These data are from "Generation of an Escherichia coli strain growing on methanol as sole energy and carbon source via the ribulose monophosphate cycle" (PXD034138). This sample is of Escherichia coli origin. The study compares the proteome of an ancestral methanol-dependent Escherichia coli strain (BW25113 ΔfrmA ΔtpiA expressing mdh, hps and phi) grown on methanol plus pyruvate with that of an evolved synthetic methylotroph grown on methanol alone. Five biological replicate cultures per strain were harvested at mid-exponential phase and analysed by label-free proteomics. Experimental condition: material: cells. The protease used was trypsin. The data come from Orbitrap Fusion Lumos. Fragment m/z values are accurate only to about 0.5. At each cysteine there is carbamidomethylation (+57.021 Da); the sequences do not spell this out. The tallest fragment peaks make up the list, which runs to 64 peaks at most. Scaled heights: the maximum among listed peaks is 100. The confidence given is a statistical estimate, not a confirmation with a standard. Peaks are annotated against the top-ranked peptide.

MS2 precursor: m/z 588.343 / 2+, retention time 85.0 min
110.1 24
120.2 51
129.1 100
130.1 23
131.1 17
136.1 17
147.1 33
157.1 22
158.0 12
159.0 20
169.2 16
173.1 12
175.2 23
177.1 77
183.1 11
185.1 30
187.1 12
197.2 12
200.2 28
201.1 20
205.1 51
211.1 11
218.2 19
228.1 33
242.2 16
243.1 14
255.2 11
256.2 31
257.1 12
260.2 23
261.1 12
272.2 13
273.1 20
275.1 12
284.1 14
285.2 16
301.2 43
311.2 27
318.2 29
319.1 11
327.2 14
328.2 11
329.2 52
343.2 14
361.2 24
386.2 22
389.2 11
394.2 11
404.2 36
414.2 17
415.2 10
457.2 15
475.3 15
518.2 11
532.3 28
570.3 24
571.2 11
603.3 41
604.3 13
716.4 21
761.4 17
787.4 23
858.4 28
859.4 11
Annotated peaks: 120.2 is imm(F); 129.1 is y1-H2O; 147.1 is y1; 177.1 is a2; 187.1 is b2-H2O; 200.2 is y2-H2O; 205.1 is b2; 218.2 is y2; 318.2 is b3; 361.2 is a4; 386.2 is y4-H2O; 389.2 is b4; 394.2 is y8^2; 404.2 is y4; 532.3 is y5; 603.3 is y6; 604.3 is y6 13C; 716.4 is y7; 787.4 is y8; 858.4 is y9; 859.4 is y9 13C
Matches:
1) GFLAAIAKGEAK (almost certain, 99%)
Formula: C54H90N14O15; Calculated monoisotopic mass: 1174.6710 Da; Matched intensity: 46%; Bond coverage: 9 of 11; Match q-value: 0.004; Protein: Aconitate hydratase B (acnB, P36683); Organism: Escherichia coli; Peptide ends: one end was not made by the enzyme